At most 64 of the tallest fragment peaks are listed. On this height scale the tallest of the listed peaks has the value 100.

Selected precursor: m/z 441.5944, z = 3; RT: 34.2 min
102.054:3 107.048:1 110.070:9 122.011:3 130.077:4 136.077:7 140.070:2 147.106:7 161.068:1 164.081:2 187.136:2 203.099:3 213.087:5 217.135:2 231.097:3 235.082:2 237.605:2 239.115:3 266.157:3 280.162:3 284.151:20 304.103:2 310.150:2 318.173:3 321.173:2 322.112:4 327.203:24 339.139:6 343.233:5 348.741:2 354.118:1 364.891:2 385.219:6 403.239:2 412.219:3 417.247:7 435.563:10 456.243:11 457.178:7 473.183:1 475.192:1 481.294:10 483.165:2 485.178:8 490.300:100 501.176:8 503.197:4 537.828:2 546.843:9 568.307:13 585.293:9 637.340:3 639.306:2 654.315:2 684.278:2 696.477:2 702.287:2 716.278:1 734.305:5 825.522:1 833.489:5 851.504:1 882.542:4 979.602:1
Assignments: 343.233 y3 +PVK, 696.477 y6 +KPK, 348.741 y6^2, 825.522 y7 +E, 882.542 y8 +G, 979.602 y9 +P, 490.300 y9^2, 327.203 y9^3, 546.843 y10^2 +L, 231.097 b2 +ET, 481.294 y9-18^2, 213.087 b2-18, 102.054 a1, 203.099 a2, 412.219 internal PGEK
Possible identities: {"ETLPGEKPKPVK": "99%"}
PTMs: none
Elemental formula: C60H103N15O18
Precursor mass error: +0.6 ppm
Backbone bonds with an ion: 6 of 11
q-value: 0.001

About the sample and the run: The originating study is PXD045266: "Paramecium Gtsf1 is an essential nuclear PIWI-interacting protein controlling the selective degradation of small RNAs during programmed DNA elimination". Organism(s): Paramecium triaurelia. The sample: strain: 51; material: whole cells; time: about 1.5 h before onset of autogamy; extract: anti-FLAG immunoprecipitation. Protease used: trypsin. Instrument | LTQ Orbitrap Elite.